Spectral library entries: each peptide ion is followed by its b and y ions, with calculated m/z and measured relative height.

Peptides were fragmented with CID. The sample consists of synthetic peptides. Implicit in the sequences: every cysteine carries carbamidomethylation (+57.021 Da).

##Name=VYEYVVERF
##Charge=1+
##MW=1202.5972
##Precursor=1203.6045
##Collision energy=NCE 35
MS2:
392.182   80 (b3)
451.230   30 (y3)
550.298   30 (y4)
555.245   190 (b4)
649.367   30 (y5)
654.313   190 (b5)
753.382   90 (b6)
812.430   999 (y6)
882.424   50 (b7)
941.473   40 (y7)
1038.526   460 (b8)
1104.536   40 (y8)
END

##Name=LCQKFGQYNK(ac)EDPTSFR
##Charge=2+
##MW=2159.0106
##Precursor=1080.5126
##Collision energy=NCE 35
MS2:
402.181   30 (b3)
409.219   20 (y3)
510.267   30 (y4)
530.276   30 (b4)
568.273   10 (y9²⁺)
607.320   999 (y5)
677.344   120 (b5)
719.843   10 (b11²⁺)
722.347   140 (y6)
734.365   10 (b6)
851.389   70 (y7)
862.424   80 (b7)
879.926   50 (y14²⁺)
919.923   10 (b15²⁺)
943.955   30 (y15²⁺)
1021.495   100 (y8)
1023.971   60 (y16²⁺)
1025.487   60 (b8)
1135.538   110 (y9)
1139.530   30 (b9)
1298.601   150 (y10)
1309.636   20 (b10)
1426.660   30 (y11)
1438.678   80 (b11)
1483.681   320 (y12)
1553.705   629 (b12)
1630.750   150 (y13)
1751.806   20 (b14)
1758.845   20 (y14)
1838.838   10 (b15)
1886.903   10 (y15)
1985.906   20 (b16)
END

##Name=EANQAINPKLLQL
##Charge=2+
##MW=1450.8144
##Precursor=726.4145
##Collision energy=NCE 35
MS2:
260.160   90 (y2)
315.130   20 (b3)
356.242   20 (y6²⁺)
373.245   30 (y3)
443.188   40 (b4)
483.754   20 (b9²⁺)
486.329   30 (y4)
514.226   150 (b5)
540.296   30 (b10²⁺)
569.353   30 (y10²⁺)
596.838   90 (b11²⁺)
614.424   50 (y5)
626.375   70 (y11²⁺)
627.310   390 (b6)
660.867   999 (b12²⁺)
711.476   759 (y6)
741.353   140 (b7)
825.519   909 (y7)
838.405   20 (b8)
938.603   400 (y8)
966.500   50 (b9)
1009.640   200 (y9)
1079.584   140 (b10)
1137.699   30 (y10)
1192.668   420 (b11)
END

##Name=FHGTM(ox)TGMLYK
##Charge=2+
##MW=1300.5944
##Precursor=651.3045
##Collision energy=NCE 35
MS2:
285.135   567 (b2)
306.165   30 (y5²⁺)
310.176   104 (y2)
342.156   119 (b3)
346.147   30 (b6²⁺)
356.689   119 (y6²⁺)
374.658   60 (b7²⁺)
423.260   179 (y3)
430.206   30 (y7²⁺)
440.178   60 (b8²⁺)
443.204   60 (b4)
496.720   15 (b9²⁺)
509.241   30 (y9²⁺)
554.301   134 (y4)
577.770   537 (y10²⁺)
578.252   224 (b10²⁺)
590.239   45 (b5)
611.322   224 (y5)
691.287   60 (b6)
712.370   60 (y6)
748.308   60 (b7)
859.405   119 (y7)
879.349   45 (b8)
960.453   104 (y8)
992.433   89 (b9)
1017.474   999 (y9)
1154.533   119 (y10)
1155.496   119 (b10)
END

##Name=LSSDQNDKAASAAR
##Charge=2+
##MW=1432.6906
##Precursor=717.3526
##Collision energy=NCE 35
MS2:
246.156   60 (y2)
317.193   120 (y3)
337.701   20 (y7²⁺)
403.182   60 (b4)
404.225   350 (y4)
452.236   20 (y9²⁺)
475.262   380 (y5)
515.744   10 (b10²⁺)
516.265   50 (y10²⁺)
531.241   50 (b5)
546.299   430 (y6)
559.260   10 (b11²⁺)
573.779   140 (y11²⁺)
594.778   20 (b12²⁺)
617.295   609 (y12²⁺)
630.297   40 (b13²⁺)
645.284   20 (b6)
660.811   999 (y13²⁺)
760.311   30 (b7)
789.421   120 (y8)
888.406   160 (b8)
903.464   220 (y9)
959.443   130 (b9)
1030.480   150 (b10)
1031.523   170 (y10)
1117.512   80 (b11)
1146.550   60 (y11)
1188.549   50 (b12)
1233.582   40 (y12)
1259.586   80 (b13)
END

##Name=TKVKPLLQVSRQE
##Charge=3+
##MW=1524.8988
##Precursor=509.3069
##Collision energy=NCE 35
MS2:
148.060   58 (y1)
229.160   23 (b4²⁺)
230.150   163 (b2)
276.119   35 (y2)
309.664   58 (y5²⁺)
329.218   93 (b3)
334.229   23 (b6²⁺)
373.693   35 (y6²⁺)
390.771   81 (b7²⁺)
430.235   35 (y7²⁺)
432.220   151 (y3)
454.800   186 (b8²⁺)
457.313   81 (b4)
486.777   139 (y8²⁺)
519.252   349 (y4)
535.304   163 (y9²⁺)
547.850   35 (b10²⁺)
599.351   221 (y10²⁺)
618.321   418 (y5)
625.901   105 (b11²⁺)
648.885   999 (y11²⁺)
667.450   46 (b6)
689.930   232 (b12²⁺)
712.933   23 (y12²⁺)
746.379   186 (y6)
780.534   128 (b7)
859.463   23 (y7)
908.593   35 (b8)
1069.600   116 (y9)
END

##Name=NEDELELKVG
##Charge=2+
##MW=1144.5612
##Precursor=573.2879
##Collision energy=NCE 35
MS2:
175.108   50 (y2)
244.093   40 (b2)
303.203   90 (y3)
359.120   20 (b3)
416.287   70 (y4)
451.745   10 (y8²⁺)
486.238   190 (b8²⁺)
488.162   50 (b4)
516.266   20 (y9²⁺)
535.772   999 (b9²⁺)
545.329   110 (y5)
601.246   40 (b5)
658.413   50 (y6)
730.289   60 (b6)
787.456   30 (y7)
843.373   170 (b7)
902.483   110 (y8)
971.468   250 (b8)
END

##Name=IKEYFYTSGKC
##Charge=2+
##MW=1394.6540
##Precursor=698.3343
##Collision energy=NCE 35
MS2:
242.186   95 (b2)
364.165   238 (y3)
371.229   190 (b3)
451.197   333 (y4)
534.292   143 (b4)
552.245   380 (y5)
609.314   143 (b10²⁺)
641.792   666 (y10²⁺)
681.361   428 (b5)
715.308   380 (y6)
844.424   285 (b6)
862.376   476 (y7)
945.472   190 (b7)
1025.440   571 (y8)
1032.504   143 (b8)
1089.525   143 (b9)
1154.482   999 (y9)
1217.620   380 (b10)
END

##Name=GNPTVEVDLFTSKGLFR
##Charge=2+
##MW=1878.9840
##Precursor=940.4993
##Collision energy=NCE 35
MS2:
322.187   20 (y2)
370.172   10 (b4)
435.271   20 (y3)
469.241   20 (b5)
492.293   120 (y4)
598.283   40 (b6)
620.388   50 (y5)
641.861   60 (y11²⁺)
697.352   50 (b7)
706.383   50 (y12²⁺)
707.420   110 (y6)
723.367   10 (b14²⁺)
755.917   80 (y13²⁺)
806.441   30 (y14²⁺)
808.468   210 (y7)
812.378   80 (b8)
854.967   999 (y15²⁺)
911.989   40 (y16²⁺)
925.463   40 (b9)
955.536   240 (y8)
1068.620   310 (y9)
1072.531   30 (b10)
1173.579   20 (b11)
1183.647   350 (y10)
1260.611   10 (b12)
1282.715   230 (y11)
1388.706   20 (b13)
1411.758   340 (y12)
1445.727   10 (b14)
1510.826   70 (y13)
1558.811   20 (b15)
1611.874   20 (y14)
1705.880   20 (b16)
END

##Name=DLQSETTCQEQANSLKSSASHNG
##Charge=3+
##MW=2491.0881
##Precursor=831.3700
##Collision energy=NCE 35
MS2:
327.141   23 (y3)
357.177   68 (b3)
444.209   68 (b4)
485.210   68 (y5)
494.246   68 (y10²⁺)
572.242   68 (y6)
573.251   91 (b5)
586.786   91 (y12²⁺)
650.816   91 (y13²⁺)
659.274   182 (y7)
674.299   227 (b6)
715.337   159 (y14²⁺)
775.347   136 (b7)
779.366   250 (y15²⁺)
787.369   227 (y8)
859.382   159 (y16²⁺)
900.453   68 (y9)
909.905   318 (y17²⁺)
917.418   45 (b16²⁺)
960.934   840 (b17²⁺)
987.485   45 (y10)
1004.450   45 (b18²⁺)
1024.951   318 (y19²⁺)
1068.467   999 (y20²⁺)
1101.528   45 (y11)
1132.496   136 (y21²⁺)
1172.565   23 (y12)
1192.479   23 (b10)
END

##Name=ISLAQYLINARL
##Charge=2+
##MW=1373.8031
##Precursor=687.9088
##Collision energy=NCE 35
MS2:
201.123   10 (b2)
288.203   100 (y2)
314.207   30 (b3)
359.240   100 (y3)
385.245   70 (b4)
473.283   559 (y4)
495.790   60 (y8²⁺)
513.303   110 (b5)
531.309   40 (y9²⁺)
586.367   539 (y5)
587.851   210 (y10²⁺)
622.362   999 (b11²⁺)
631.367   120 (y11²⁺)
676.366   90 (b6)
699.451   320 (y6)
789.451   200 (b7)
862.515   460 (y7)
902.535   190 (b8)
990.573   290 (y8)
1016.578   70 (b9)
1061.610   200 (y9)
1087.615   100 (b10)
1174.694   50 (y10)
1261.726   30 (y11)
END

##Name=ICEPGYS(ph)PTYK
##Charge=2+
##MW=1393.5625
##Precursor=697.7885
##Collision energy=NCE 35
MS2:
274.122   170 (b2)
310.176   20 (y2)
403.165   440 (b3)
411.224   20 (y3)
448.184   20 (y7²⁺)
496.710   20 (y8²⁺)
500.217   20 (b4)
508.277   110 (y4)
557.239   20 (b5)
561.231   30 (y9²⁺)
641.247   120 (y10²⁺)
675.275   190 (y5)
720.302   60 (b6)
838.338   20 (y6)
887.300   10 (b7)
895.360   80 (y7)
992.412   999 (y8)
1121.455   90 (y9)
1248.464   30 (b10)
END

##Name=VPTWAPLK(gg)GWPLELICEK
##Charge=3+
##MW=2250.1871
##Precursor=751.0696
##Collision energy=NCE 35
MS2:
298.176   20 (b3)
436.186   70 (y3)
484.255   60 (b4)
501.270   529 (y8²⁺)
504.287   20 (b8²⁺)
549.270   90 (y4)
555.293   280 (b5)
594.310   90 (y9²⁺)
622.821   10 (y10²⁺)
625.838   100 (b10²⁺)
652.345   40 (b6)
662.354   110 (y5)
674.364   50 (b11²⁺)
730.906   50 (b12²⁺)
765.429   120 (b7)
791.397   170 (y6)
795.427   40 (b13²⁺)
800.432   20 (y12²⁺)
848.958   150 (y13²⁺)
851.969   30 (b14²⁺)
884.477   120 (y14²⁺)
904.481   130 (y7)
908.511   20 (b15²⁺)
977.516   120 (y15²⁺)
988.527   10 (b16²⁺)
1001.534   999 (y8)
1007.567   50 (b8)
1028.040   150 (y16²⁺)
1053.048   10 (b17²⁺)
1064.589   30 (b9)
1076.567   30 (y17²⁺)
1187.613   20 (y9)
1244.634   70 (y10)
1250.668   130 (b10)
END

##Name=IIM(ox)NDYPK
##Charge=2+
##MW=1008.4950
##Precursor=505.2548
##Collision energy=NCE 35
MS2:
227.175   200 (b2)
244.166   100 (y2)
374.211   130 (b3)
392.171   60 (y6²⁺)
407.229   100 (y3)
448.713   250 (y7²⁺)
488.254   100 (b4)
522.256   20 (y4)
603.281   90 (b5)
636.299   190 (y5)
766.344   70 (b6)
783.334   999 (y6)
863.397   30 (b7)
896.418   60 (y7)
END